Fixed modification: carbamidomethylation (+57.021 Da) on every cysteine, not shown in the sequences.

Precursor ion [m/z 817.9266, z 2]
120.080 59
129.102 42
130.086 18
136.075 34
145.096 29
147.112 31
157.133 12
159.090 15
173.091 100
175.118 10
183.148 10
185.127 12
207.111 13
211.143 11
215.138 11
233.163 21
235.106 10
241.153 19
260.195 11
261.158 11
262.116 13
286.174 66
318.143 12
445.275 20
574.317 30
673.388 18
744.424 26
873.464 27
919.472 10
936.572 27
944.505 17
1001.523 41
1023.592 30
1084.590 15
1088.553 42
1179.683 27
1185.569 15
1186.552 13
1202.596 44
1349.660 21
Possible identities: {"TALFNSGAEAVENAIK": "high"}
Precursor mass error: +4.6 ppm; Share of listed intensity explained: 73%; Bond coverage: 13 of 15; Precursor neutral mass: 1633.839 Da; Residues whose order the peaks leave open: T1-A2, N13-A14
Annotation:
120.080: imm(F)
129.102: y1-H2O
130.086: y1-NH3
145.096: a2
147.112: y1
157.133: AL-CO internal
173.091: b2
185.127: AL internal
233.163: LF-CO internal
260.195: y2
261.158: LF internal
262.116: FN internal
286.174: b3
445.275: y4
574.317: y5
673.388: y6
744.424: y7
873.464: y8
944.505: y9
1001.523: y10
1088.553: y11
1185.569: y12-NH3
1202.596: y12
1349.660: y13

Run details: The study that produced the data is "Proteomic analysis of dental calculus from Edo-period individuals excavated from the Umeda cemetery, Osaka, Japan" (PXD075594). The sample: organism: Homo sapiens; material: dental calculus (archaeological). The protease here was trypsin. Data were collected with HCD fragmentation on Q Exactive Plus.